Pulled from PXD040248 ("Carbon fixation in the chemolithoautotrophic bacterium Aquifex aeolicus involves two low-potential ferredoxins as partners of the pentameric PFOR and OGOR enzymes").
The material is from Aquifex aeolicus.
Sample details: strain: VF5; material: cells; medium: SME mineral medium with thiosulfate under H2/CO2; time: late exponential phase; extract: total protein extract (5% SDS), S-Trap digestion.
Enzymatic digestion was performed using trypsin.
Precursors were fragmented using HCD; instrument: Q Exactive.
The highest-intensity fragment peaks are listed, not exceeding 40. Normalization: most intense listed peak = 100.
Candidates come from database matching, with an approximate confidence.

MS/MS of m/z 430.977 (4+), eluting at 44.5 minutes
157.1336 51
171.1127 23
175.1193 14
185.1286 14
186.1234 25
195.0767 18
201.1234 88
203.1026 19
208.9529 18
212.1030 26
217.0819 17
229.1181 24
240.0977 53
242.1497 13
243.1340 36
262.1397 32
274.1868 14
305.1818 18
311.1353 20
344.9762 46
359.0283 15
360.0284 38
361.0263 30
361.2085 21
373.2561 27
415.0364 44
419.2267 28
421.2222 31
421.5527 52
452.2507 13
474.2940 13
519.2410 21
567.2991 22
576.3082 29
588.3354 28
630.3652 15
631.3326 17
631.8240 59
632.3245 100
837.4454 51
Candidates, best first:
1. EQALQEGKPEHIVDK - probable, 90%
Theoretical neutral mass: 1719.8792 Da | Bond coverage: 5 of 14 | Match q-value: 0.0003 | Taxon: Aquifex aeolicus | Precursor neutral mass: 1719.879 Da | Residues whose order the peaks leave open: E1-Q5, E6-K8, P9-H11, D14-K15
Peak labels:
631.82 y11-NH3²⁺
240.10 b2-H2O
837.45 y7
262.14 y2
576.31 y10²⁺
419.23 y7²⁺
567.30 y10-H2O²⁺
361.21 y3
311.14 b3-H2O
631.33 y11-H2O²⁺
474.29 y4